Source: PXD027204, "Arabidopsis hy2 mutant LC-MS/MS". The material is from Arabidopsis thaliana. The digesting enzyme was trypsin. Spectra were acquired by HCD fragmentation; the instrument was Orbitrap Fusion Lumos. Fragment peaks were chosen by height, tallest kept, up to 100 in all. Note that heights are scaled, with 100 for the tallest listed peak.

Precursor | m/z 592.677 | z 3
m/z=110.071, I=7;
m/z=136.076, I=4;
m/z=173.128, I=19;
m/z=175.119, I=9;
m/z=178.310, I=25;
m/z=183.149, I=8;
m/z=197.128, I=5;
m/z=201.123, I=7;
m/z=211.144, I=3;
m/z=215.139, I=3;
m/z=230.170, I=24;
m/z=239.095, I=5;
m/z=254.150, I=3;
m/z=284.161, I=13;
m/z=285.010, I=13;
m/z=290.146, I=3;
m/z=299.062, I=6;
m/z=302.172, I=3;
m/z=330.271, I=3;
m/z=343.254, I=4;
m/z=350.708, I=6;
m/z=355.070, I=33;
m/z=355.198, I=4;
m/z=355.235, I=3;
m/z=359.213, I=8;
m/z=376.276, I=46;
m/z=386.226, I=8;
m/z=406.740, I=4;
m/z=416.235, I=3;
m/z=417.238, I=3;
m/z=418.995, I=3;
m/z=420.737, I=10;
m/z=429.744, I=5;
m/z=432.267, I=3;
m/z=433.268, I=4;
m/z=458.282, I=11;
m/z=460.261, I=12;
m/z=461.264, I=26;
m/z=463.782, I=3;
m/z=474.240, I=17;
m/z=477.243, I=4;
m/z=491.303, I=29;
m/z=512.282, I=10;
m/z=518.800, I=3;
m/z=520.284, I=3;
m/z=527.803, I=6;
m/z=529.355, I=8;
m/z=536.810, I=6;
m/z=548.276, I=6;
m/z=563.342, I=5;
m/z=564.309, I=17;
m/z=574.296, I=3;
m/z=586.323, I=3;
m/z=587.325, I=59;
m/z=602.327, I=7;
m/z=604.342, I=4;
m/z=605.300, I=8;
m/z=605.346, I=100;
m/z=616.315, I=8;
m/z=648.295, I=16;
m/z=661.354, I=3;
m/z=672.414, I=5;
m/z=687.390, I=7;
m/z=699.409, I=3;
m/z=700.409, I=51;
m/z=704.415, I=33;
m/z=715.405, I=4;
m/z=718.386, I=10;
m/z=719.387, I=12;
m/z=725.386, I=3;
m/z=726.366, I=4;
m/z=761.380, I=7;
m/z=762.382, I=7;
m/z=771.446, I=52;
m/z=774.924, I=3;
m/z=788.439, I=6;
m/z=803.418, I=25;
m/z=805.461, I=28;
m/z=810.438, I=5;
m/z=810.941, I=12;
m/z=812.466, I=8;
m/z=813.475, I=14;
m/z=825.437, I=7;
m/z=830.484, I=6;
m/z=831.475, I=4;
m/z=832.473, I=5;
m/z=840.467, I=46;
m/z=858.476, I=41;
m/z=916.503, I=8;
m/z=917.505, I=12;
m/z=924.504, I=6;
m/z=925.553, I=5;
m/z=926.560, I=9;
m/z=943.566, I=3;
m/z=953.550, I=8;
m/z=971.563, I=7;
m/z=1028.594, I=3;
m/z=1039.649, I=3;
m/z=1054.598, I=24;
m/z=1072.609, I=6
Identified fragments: 376.276 (y1), 491.303 (y2), 605.346 (y3), 704.415 (y4), 805.461 (y5), 359.213 (b1), 474.240 (b2), 587.325 (b3), 700.409 (b4), 771.446 (b5), 858.476 (b6), 971.563 (b7), 1072.609 (b8), 687.390 (y4-NH3), 788.439 (y5-NH3), 840.467 (b6-H2O), 953.550 (b7-H2O), 1054.598 (b8-H2O), 672.414 (a4), 830.484 (a6), 943.566 (a7), 173.128 (int(SL-CO)), 197.128 (int(LT-H2O)), 201.123 (int(SL)), 215.139 (int(LT)), 284.161 (int(SLT-H2O)), 302.172 (int(SLT)), 230.170 (cleaved tag)
Candidate: [+229.1629]-EDLIASLTVNDK[+229.1629]
Assignment confidence: 99%
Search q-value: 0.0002